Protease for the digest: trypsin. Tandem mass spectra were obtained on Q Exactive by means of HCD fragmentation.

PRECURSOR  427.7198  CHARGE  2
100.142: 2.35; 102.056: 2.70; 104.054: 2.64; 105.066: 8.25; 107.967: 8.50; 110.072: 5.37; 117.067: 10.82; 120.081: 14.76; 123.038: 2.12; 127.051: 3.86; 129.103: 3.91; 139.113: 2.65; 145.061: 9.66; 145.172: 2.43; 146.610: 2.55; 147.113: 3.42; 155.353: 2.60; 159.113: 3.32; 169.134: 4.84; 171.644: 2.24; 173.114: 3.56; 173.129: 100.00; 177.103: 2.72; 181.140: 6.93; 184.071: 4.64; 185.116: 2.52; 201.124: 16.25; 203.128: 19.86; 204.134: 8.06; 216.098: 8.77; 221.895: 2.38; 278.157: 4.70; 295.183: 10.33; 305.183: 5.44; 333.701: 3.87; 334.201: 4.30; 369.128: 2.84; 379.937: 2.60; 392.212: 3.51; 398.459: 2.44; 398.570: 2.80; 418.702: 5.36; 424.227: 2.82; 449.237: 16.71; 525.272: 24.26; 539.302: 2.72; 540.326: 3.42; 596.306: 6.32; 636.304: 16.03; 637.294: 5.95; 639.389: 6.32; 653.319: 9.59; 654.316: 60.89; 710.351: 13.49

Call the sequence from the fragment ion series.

The neutral mass calculated from the precursor m/z 427.7198 and charge 2+ is 853.425 Da.

The y-ion series, read from the C-terminus, with a start of 19.018 (water plus a proton):
y1 181.140: +162.122 = R(+6.02)
y2 295.183: +114.043 = N
y3 424.227: +129.044 = E
y4 525.272: +101.045 = T
y5 654.316: +129.044 = E
Going from the last y ion to the whole peptide (MH+): 200.12 = tentatively L/I + S, or T + V, order unknown

Partial sequence: {200.12}ETENR[Label:13C(6)].

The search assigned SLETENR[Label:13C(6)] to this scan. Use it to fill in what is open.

SL accounts for the 200.12 gap (calc. 200.116).
Calculated mass 853.424 Da; observed 853.425 Da.

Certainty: 0.99
Fragment matches:
* 102.06 = imm(E)
* 173.13 = a2
* 181.14 = y1
* 201.12 = b2
* 278.16 = y2-NH3
* 295.18 = y2
* 424.23 = y3
* 525.27 = y4
* 636.30 = y5-H2O
* 637.29 = y5-NH3
* 654.32 = y5